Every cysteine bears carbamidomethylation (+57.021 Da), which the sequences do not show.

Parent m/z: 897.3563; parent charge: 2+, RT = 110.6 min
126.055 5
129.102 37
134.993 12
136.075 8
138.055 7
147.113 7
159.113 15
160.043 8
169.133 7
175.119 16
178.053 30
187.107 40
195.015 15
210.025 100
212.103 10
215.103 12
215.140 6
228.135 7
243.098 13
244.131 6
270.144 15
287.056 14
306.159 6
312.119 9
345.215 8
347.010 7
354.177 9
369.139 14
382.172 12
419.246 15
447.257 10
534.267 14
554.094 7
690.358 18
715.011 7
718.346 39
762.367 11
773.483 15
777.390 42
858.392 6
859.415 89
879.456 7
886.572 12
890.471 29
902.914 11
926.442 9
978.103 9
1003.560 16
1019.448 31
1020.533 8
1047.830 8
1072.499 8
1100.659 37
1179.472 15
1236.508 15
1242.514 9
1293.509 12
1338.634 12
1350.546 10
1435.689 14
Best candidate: [+42.0106]-AESGGGGGCCPPMDLMR
Assignment confidence: confident, 99%
Mods: acetylation on the N-terminus; Monoisotopic mass: 1792.7001 Da; Matched intensity: 28%; Bond coverage: 12 of 16; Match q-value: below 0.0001; Measured neutral mass: 1792.698 Da
Annotation: 175.119 y1; 306.159 y2; 419.246 y3; 534.267 y4; 762.367 y6; 859.415 y7; 1019.448 y8; 1179.472 y9; 1236.508 y10; 1293.509 y11; 1350.546 y12; 243.098 b2; 312.119 b3-H2O; 369.139 b4-H2O; 215.103 a2

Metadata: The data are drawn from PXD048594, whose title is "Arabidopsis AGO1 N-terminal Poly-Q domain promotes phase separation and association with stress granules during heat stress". The sample derives from Arabidopsis thaliana. Sample details: material: seedlings, GFP immunoprecipitate. Cleavage enzyme: trypsin. The peptides were measured on Q Exactive Plus.